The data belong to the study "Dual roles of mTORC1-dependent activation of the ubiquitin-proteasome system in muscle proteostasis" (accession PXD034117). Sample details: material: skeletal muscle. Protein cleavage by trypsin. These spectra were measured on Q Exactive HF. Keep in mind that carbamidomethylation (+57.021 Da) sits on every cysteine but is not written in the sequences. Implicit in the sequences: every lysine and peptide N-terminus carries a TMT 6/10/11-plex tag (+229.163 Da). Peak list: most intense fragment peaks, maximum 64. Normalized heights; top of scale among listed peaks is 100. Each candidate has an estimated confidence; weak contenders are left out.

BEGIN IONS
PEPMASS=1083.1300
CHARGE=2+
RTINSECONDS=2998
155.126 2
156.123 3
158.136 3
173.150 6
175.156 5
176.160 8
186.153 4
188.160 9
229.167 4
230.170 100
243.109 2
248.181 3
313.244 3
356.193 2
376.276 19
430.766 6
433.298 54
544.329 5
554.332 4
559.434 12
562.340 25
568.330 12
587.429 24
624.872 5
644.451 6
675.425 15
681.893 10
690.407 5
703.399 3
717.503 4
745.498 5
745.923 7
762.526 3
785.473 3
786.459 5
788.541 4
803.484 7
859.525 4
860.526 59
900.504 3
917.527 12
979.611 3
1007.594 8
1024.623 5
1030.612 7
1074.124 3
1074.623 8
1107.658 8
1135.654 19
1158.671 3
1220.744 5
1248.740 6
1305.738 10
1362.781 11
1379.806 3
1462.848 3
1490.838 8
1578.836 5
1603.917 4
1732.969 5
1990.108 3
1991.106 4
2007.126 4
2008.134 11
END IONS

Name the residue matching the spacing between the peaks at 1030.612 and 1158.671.
Gap of 128.059 observed, consistent with residue mass 128.059 for glutamine (Q).

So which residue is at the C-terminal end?
That is lysine (K).

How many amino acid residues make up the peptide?
13 residues.

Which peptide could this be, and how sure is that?
KGTDFQLNQLEGK (0.99)

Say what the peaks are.
230.170 -> tag ion, 243.109 -> internal NQ, 356.193 -> internal QLN, 376.276 -> y_1, 433.298 -> y_2, 544.329 -> y_3-H2O, 559.434 -> a_1, 562.340 -> y_3, 568.330 -> b_6²⁺, 587.429 -> b_1, 624.872 -> b_7²⁺, 644.451 -> b_2, 675.425 -> y_4, 681.893 -> b_8²⁺, 717.503 -> a_3, 745.498 -> b_3, 745.923 -> b_9²⁺, 785.473 -> y_5-H2O, 786.459 -> y_5-NH3, 803.484 -> y_5, 860.526 -> b_4, 900.504 -> y_6-NH3, 917.527 -> y_6, 1007.594 -> b_5, 1030.612 -> y_7, 1074.124 -> p-H2O²⁺, 1074.623 -> p-NH3²⁺, 1107.658 -> a_6, 1135.654 -> b_6, 1158.671 -> y_8, 1220.744 -> a_7, 1248.740 -> b_7, 1305.738 -> y_9, 1362.781 -> b_8, 1462.848 -> a_9, 1490.838 -> b_9, 1578.836 -> y_12, 1603.917 -> b_10, 1732.969 -> b_11

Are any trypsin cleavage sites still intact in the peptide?
1 found, after K1.

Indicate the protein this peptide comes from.
Serotransferrin (Tf, Q921I1), residues 122 to 134 (shared; other genes: 1).

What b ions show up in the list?
b1, b2, b3, b4, b5, b6, b7, b8, b9, b10 and b11.

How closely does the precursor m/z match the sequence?
Theory gives m/z 1083.1303; the error is then -0.3 ppm.